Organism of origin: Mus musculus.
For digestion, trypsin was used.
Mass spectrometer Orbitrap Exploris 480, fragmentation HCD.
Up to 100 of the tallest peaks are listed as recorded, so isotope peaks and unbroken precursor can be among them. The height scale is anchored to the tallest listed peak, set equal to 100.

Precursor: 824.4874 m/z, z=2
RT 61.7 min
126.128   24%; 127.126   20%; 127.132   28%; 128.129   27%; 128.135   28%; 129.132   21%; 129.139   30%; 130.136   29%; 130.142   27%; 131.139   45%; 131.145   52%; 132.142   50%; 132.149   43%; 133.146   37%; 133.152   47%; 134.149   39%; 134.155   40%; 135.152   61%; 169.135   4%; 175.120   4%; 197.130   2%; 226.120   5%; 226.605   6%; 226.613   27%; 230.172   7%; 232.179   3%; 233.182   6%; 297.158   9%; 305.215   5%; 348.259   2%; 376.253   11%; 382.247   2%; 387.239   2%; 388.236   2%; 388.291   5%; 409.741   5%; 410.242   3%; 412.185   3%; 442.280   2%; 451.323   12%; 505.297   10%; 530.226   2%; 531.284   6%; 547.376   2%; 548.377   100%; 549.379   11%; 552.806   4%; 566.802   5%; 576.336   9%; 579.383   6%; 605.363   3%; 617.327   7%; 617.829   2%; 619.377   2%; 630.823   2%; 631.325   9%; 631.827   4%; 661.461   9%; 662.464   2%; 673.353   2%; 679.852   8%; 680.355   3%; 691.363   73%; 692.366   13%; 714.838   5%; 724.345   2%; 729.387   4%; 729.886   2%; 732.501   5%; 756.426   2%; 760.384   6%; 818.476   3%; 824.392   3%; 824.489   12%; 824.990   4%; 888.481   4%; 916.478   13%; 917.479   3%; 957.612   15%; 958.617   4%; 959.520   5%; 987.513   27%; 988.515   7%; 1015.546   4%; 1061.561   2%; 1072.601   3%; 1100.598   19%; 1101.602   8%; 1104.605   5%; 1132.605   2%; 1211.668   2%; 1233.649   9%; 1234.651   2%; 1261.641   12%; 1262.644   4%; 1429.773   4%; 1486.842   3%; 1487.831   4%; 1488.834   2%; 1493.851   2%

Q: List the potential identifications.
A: [TMTpro]-AEADPQAIPK[TMTpro] - 0.99

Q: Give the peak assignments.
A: 548.377 = y2+, 691.363 = b4+, 135.152 = reporter, 131.145 = reporter, 132.142 = reporter, 133.152 = reporter, 131.139 = reporter, 132.149 = reporter, 134.155 = reporter, 134.149 = reporter, 133.146 = reporter, 129.139 = reporter, 130.136 = reporter, 127.132 = reporter, 128.135 = reporter, 130.142 = reporter, 987.513 = b7+, 128.129 = reporter, 126.128 = reporter, 129.132 = reporter, 127.126 = reporter, 1100.598 = b8+, 957.612 = y6+, 692.366 = b4+ 13C, 916.478 = b6+, 824.489 = precursor++, 451.323 = y1+, 549.379 = y2+ 13C, 376.253 = b1+, 505.297 = b2+, 576.336 = b3+, 297.158 = int. PQA, 661.461 = y3+, 1101.602 = b8+ 13C, 988.515 = b7+ 13C, 305.215 = cleaved tag, 732.501 = y4+, 959.520 = a7+, 226.120 = int. PQ, 824.990 = precursor++ 13C, 958.617 = y6+ 13C, 888.481 = a6+, 917.479 = b6+ 13C, 410.242 = int. PQAI, 412.185 = int. ADPQ, 1072.601 = a8+, 348.259 = a1+, 662.464 = y3+ 13C, 673.353 = b4-H2O+

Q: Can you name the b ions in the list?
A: b1, b2, b3, b4, b6, b7 and b8.

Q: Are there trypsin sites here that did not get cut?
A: It has none.

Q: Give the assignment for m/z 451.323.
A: Ion y1+ is the peak at m/z 451.323: the last residue (K), charge 1+.